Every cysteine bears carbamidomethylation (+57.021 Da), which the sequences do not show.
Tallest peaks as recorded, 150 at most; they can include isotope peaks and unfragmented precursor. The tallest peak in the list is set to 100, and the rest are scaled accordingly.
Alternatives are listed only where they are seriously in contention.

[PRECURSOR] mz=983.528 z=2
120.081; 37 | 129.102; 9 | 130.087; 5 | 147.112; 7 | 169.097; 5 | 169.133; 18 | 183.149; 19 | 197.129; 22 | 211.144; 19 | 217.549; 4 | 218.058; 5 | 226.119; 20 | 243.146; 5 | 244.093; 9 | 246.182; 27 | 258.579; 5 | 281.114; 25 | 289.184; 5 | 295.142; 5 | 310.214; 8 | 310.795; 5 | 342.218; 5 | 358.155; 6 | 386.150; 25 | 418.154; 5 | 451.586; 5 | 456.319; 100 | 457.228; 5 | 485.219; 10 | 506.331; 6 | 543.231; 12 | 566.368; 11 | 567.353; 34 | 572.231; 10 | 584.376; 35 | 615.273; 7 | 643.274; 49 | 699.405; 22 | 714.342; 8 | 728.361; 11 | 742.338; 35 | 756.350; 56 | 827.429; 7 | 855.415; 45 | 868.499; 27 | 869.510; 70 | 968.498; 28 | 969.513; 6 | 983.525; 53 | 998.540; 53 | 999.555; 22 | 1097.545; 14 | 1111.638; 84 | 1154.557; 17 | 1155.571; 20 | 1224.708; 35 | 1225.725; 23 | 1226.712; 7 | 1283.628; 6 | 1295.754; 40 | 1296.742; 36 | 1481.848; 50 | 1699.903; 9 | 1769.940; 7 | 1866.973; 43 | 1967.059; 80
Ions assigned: 147.112 -> y1, 246.182 -> y2, 456.319 -> y4, 584.376 -> y5, 699.405 -> y6, 869.510 -> y8, 998.540 -> y9, 1111.638 -> y10, 1224.708 -> y11, 1295.754 -> y12, 1481.848 -> y13, 1769.940 -> y16, 1866.973 -> y17, 197.129 -> b2, 485.219 -> b5, 742.338 -> b7, 855.415 -> b8, 968.498 -> b9, 1097.545 -> b10, 1154.557 -> b11, 129.102 -> y1-H2O, 130.087 -> y1-NH3, 567.353 -> y5-NH3, 169.133 -> a2, 714.342 -> a7, 827.429 -> a8, 983.525 -> precursor^2+, 169.097 -> internal PA, 183.149 -> internal PI-CO, 211.144 -> internal PI, 218.058 -> internal GC, 226.119 -> internal QP, 244.093 -> internal DQ, 310.214 -> internal PIV, 386.150 -> internal PAGC, 418.154 -> internal CWA, 572.231 -> internal PAGCW
Best candidate: VPAGCWALIEGIDQPIVK (confident, 99%)
Mods: only the fixed ones | Formula: C90H144N22O25S | Explained intensity: 67% | Residues the ladder does not order: A3-C5, P15-I16

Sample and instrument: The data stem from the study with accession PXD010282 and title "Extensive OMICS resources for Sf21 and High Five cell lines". Species in the dataset: Spodoptera frugiperda and Trichoplusia ni. Conditions of this sample: strain: High Five; material: cells; extract: tryptic peptides, high pH reversed-phase prefractionated; method: MaxQuant Andromeda peak list, HCD FTMS. Peptides were produced with trypsin as the protease. Peaks come from MaxQuant's processed lists, in which most multiply charged fragments are given as 1+.